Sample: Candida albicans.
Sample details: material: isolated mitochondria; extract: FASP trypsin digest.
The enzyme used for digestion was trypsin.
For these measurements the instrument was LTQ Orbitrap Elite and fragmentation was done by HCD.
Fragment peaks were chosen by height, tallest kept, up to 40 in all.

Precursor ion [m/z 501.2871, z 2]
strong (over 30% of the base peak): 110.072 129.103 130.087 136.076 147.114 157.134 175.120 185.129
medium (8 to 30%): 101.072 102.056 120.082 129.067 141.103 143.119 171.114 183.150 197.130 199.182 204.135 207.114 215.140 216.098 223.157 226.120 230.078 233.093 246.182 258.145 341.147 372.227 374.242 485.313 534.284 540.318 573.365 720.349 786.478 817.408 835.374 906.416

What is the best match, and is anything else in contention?
  TNNVDVLVK (secure)

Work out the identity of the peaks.
y(1)-H2O: 129.103
y(1)-NH3: 130.087
y(1): 147.114
b(2): 216.098
y(2): 246.182
y(5): 573.365
y(7): 786.478

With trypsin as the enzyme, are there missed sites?
No site was missed.